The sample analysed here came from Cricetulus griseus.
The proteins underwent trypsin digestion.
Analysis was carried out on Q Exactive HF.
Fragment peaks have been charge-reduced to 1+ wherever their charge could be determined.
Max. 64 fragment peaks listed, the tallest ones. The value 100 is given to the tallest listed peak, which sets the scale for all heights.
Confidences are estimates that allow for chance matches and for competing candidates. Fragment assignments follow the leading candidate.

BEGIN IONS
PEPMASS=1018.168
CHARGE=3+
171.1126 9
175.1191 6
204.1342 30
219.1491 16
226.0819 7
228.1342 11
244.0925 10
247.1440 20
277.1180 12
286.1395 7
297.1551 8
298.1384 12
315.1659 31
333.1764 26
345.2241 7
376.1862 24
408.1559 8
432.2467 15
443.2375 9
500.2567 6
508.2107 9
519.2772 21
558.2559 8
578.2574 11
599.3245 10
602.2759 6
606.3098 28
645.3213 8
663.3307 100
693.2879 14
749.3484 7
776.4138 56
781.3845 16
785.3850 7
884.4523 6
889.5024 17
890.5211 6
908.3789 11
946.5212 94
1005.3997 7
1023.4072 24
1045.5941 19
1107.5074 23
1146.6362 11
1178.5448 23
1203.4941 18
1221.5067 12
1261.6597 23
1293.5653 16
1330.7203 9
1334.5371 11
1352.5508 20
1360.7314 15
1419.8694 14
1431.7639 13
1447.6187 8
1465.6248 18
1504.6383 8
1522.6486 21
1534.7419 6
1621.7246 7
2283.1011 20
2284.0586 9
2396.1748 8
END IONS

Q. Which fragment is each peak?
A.
  204.1342 y2 +GK
  333.1764 y3 +E
  432.2467 y4 +V
  519.2772 y5 +S
  606.3098 y6 +S
  663.3307 y7 +G
  776.4138 y8 +L
  889.5024 y9 +I
  946.5212 y10 +G
  1045.5941 y11 +V
  1146.6362 y12 +T
  1261.6597 y13 +D
  1360.7314 y14 +V
  1431.7639 y15 +A
  247.1440 b2 +VF
  376.1862 b3 +E
  693.2879 b6 +MAD
  908.3789 b8 +SQ
  1023.4072 b9 +D
  1221.5067 b11 +PT
  1352.5508 b12 +M
  1465.6248 b13 +I
  1522.6486 b14 +G
  1621.7246 b15 +V
  315.1659 y3-18
  645.3213 y7-18
  1005.3997 b9-18
  1203.4941 b11-18
  1334.5371 b12-18
  1447.6187 b13-18
  1504.6383 b14-18
  219.1491 a2
  171.1126 internal IG
  228.1342 internal GVA
  244.0925 internal QD
  277.1180 internal FE
  286.1395 internal AVD
  408.1559 internal FEM
  500.2567 internal PTMIG
  599.3245 internal PTMIGV

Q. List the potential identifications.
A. VFEMADSQDPTMIGVAVDTVGILGSSVEGK (near certain, 99%)